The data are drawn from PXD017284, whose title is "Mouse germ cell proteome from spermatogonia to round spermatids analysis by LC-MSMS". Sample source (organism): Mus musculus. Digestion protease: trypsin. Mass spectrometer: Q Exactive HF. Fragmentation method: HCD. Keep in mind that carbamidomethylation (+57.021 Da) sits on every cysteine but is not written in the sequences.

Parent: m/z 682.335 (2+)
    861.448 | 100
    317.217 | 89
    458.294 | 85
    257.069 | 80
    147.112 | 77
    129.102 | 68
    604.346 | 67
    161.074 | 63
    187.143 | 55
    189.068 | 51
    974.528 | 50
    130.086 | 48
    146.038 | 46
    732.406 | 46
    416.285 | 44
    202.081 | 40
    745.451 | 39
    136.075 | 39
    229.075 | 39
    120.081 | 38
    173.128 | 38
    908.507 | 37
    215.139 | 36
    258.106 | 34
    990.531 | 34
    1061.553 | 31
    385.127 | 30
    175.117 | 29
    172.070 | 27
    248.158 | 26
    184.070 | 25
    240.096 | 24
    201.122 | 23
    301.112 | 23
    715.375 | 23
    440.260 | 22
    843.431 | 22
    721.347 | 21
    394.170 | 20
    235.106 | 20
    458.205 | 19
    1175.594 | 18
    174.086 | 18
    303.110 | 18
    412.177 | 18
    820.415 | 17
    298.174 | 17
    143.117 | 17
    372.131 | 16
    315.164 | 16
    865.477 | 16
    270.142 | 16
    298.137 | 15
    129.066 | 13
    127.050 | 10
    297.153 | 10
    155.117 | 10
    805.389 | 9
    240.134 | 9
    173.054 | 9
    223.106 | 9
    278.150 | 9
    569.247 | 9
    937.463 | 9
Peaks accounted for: 147.112 (y(1)), 317.217 (y(3)), 416.285 (y(4)), 604.346 (y(6)), 732.406 (y(7)), 861.448 (y(8)), 974.528 (y(9)), 1061.553 (y(10)), 1175.594 (y(11)), 189.068 (b(2)), 303.110 (b(3)), 129.102 (y(1)-H2O), 130.086 (y(1)-NH3), 715.375 (y(7)-NH3), 843.431 (y(8)-H2O), 372.131 (b(4)-H2O), 161.074 (a(2)), 297.153 (internal NSL-H2O), 315.164 (internal NSL)
ID: GMNSLEQGMVGLK
Chance of being right: 99%
Chemical formula: C56H98N16O19S2
Monoisotopic mass: 1362.6636 Da
Matched intensity: 42%
Backbone bonds with an ion: 9 of 12
From protein: YTH domain-containing family protein 1 (Ythdf1, P59326)
Protein positions: 179-191
Species: Mus musculus
Order not fixed by the main ion series: G1-M2, G8-M9, G11-L12